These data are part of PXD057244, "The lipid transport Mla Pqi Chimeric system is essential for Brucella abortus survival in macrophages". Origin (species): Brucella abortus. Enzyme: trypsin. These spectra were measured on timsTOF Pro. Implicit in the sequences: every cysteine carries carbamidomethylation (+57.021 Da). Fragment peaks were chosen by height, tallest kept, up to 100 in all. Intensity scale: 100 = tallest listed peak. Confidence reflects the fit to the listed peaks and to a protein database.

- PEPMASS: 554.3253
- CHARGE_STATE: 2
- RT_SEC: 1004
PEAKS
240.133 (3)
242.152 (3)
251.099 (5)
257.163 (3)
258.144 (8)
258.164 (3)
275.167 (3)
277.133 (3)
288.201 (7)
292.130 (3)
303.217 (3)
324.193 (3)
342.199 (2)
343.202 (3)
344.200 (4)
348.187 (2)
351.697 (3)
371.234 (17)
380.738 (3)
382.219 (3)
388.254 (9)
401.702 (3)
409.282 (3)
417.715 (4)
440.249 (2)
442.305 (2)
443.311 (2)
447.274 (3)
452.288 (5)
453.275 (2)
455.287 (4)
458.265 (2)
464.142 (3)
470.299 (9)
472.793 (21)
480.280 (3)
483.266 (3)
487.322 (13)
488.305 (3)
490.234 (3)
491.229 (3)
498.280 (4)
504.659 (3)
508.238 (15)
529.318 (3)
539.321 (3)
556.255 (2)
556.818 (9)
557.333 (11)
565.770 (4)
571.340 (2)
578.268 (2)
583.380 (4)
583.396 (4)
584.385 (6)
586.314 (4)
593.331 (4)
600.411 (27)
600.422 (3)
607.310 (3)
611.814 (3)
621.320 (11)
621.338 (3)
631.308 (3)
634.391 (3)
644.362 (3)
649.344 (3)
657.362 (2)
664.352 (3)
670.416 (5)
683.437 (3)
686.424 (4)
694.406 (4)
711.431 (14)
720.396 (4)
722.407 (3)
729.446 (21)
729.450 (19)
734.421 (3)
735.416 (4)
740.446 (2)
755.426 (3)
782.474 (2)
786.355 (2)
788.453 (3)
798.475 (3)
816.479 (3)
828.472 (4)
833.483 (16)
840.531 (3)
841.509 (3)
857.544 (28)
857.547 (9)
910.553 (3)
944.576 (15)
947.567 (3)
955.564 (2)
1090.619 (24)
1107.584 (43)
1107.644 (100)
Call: YSKEIVLQK (confidence 0.99)
Modified residues: none
Formula: C51H86N12O15
Precursor mass error: +2.2 ppm
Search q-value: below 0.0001
Protein: Single-stranded DNA-binding protein (ssb, P0C118)
Residues: 98-106
Measured neutral mass: 1106.636 Da
Matched peaks:
275.167 → y2 +QK
388.254 → y3 +L
487.322 → y4 +V
600.411 → y5 +I
729.450 → y6 +E
857.547 → y7 +K
944.576 → y8 +S
472.793 → y8++
251.099 → b2 +YS
508.238 → b4 +KE
621.320 → b5 +I
720.396 → b6 +V
833.483 → b7 +L
257.163 → y2-H2O
258.144 → y2-NH3
371.234 → y3-NH3
470.299 → y4-NH3
583.380 → y5-NH3
711.431 → y6-H2O
840.531 → y7-NH3
490.234 → b4-H2O
351.697 → b6-H2O++
593.331 → a5
1107.644 → precursor
324.193 → internal-EIV-H2O
342.199 → internal-EIV
455.287 → internal-EIVL